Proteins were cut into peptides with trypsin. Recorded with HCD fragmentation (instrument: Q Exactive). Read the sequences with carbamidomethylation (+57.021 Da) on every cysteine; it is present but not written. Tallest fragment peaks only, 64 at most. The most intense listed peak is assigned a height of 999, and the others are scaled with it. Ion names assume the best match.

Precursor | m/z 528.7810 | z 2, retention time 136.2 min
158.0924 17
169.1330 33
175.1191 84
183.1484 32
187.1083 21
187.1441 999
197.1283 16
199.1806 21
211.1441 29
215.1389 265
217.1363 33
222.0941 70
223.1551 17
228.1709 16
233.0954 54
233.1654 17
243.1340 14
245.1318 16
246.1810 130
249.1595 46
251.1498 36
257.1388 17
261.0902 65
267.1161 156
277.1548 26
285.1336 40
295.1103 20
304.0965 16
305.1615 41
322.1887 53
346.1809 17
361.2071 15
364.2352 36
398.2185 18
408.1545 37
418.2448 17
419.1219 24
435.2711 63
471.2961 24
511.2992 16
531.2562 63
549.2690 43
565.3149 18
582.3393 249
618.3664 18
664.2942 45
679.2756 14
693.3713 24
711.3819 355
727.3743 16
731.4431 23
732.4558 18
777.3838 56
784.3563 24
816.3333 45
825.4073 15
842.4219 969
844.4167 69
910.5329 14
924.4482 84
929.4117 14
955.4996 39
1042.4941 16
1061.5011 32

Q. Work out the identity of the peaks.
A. 175.1191: y1, 322.1887: y2, 435.2711: y3, 582.3393: y4, 711.3819: y5, 842.4219: y6, 955.4996: y7, 215.1389: b2, 346.1809: b3, 158.0924: y1-NH3, 305.1615: y2-NH3, 418.2448: y3-NH3, 565.3149: y4-NH3, 693.3713: y5-H2O, 197.1283: b2-H2O, 187.1441: a2, 217.1363: internal LM-CO, 233.0954: internal ME-CO, 245.1318: internal LM, 261.0902: internal ME

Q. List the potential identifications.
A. TLMEFLFR - 99%
Likely interfering peptide: MYLLHFLDGMDVK/3 at m/z 527.93, with 246.1810: y2, 295.1103: b2, 361.2071: y3, 549.2690: y5, 664.2942: y6, 777.3838: y7, 924.4482: y8, 1061.5011: y9